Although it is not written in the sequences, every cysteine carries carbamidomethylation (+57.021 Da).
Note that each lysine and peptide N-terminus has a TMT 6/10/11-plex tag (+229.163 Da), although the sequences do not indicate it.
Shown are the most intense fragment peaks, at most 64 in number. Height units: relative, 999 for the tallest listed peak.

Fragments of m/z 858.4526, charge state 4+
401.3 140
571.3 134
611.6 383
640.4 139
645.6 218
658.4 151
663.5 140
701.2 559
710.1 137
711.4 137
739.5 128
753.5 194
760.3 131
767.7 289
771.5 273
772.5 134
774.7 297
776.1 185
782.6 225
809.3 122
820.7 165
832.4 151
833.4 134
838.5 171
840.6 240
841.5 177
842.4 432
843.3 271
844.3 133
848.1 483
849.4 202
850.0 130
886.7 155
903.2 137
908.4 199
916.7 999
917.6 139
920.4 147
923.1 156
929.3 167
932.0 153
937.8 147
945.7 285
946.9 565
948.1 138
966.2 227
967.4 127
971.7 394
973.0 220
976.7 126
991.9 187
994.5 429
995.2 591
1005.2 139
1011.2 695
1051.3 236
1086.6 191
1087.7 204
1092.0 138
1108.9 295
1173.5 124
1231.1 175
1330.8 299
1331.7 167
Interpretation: DIISIAEDEDLGVHFEESSKLEDLLR
Conf.: secure
PTMs: only the fixed ones; Chemical formula: C145[13C]8H246N34[15N]2O52; Monoisotopic mass: 3429.7921 Da; Backbone bonds with an ion: 15 of 25; Observed mass: 3429.781 Da; Stretches of unproven order: D1-I3, E17-D23, L24-R26
Peaks accounted for:
401.3 y3
571.3 b3
611.6 y13+++
640.4 b4-H2O
645.6 y5 or y9++
658.4 b4
701.2 y16+++
710.1 y10++
753.5 b5-H2O
771.5 b5
772.5 b5 isotope
774.7 y11++
842.4 b6
843.3 b6 isotope
848.1 y12++
916.7 y13++
966.2 y14++
971.7 b7
994.5 y15++
1011.2 b23+++
1051.3 y16++
1086.6 b8
1108.9 y17++
1173.5 y18++
1231.1 y19++
1330.8 b10 or y21++

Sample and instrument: The biological material was derived from Rattus norvegicus. The sample: strain: Han Wistar (RjHan:WI); time: 12 weeks on diet; diet: CDAA and CSAA animals mixed in one TMT plex. Proteins were subjected to digestion with trypsin. Precursors were fragmented using CID; instrument: Orbitrap Fusion Lumos. Fragment tolerance: 0.5 m/z.